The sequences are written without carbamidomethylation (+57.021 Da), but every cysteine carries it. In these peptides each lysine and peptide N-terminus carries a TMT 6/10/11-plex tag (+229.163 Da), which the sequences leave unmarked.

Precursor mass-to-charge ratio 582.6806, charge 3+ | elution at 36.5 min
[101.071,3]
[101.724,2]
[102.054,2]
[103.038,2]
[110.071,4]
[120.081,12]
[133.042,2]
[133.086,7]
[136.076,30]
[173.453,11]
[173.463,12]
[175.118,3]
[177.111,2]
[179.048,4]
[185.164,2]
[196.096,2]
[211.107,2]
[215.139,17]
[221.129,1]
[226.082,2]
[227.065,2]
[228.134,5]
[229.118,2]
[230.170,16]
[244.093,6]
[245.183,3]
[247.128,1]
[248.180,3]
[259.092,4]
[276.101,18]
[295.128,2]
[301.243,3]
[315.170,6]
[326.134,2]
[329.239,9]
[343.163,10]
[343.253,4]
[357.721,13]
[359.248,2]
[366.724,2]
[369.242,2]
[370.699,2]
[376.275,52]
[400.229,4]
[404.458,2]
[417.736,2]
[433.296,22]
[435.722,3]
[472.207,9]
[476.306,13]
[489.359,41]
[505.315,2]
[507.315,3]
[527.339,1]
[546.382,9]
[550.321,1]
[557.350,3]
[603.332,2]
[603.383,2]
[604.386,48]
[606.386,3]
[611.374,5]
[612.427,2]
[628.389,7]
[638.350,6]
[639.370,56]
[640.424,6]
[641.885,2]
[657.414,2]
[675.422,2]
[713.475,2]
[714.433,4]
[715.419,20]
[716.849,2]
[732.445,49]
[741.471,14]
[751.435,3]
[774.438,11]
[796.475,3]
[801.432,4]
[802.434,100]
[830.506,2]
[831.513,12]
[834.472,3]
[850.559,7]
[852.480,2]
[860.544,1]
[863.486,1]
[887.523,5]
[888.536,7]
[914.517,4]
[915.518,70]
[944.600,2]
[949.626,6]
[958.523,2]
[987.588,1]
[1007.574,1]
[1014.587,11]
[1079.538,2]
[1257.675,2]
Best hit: VFYYLVQDLK (confidence 99%)
Modifications: only the fixed ones
Formula: C80[13C]8H134N14[15N]2O20
Theoretical neutral mass: 1745.0169 Da
Mass error: +1.7 ppm
Explained intensity: 68%
Backbone bonds with an ion: 9 of 9
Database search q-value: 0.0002
Order not shown by the fragments: none
Explained peaks:
- 101.071: imm(Q)
- 120.081: imm(F)
- 136.076: imm(Y)
- 228.134: internal VQ
- 229.118: internal DL
- 230.170: cleaved tag
- 244.093: internal QD
- 245.183: y2++
- 301.243: a1+
- 329.239: b1+
- 343.163: internal VQD
- 357.721: y4-H2O++
- 359.248: y1-NH3+
- 366.724: y4++
- 376.275: y1+
- 476.306: b2+
- 489.359: y2+
- 604.386: y3+
- 611.374: a3+
- 639.370: b3+
- 714.433: y4-H2O+
- 715.419: y4-NH3+
- 732.445: y4+
- 774.438: a4+
- 802.434: b4+
- 831.513: y5+
- 887.523: a5+
- 915.518: b5+
- 944.600: y6+
- 1014.587: b6+
- 1257.675: b8+

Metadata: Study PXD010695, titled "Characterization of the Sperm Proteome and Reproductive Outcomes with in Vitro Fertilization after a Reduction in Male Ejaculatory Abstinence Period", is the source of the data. The origin of the sample is Homo sapiens. Conditions of this sample: material: sperm from semen; clinical group: normal. Digest: trypsin. Fragmentation was carried out by HCD, with Orbitrap Fusion as the instrument.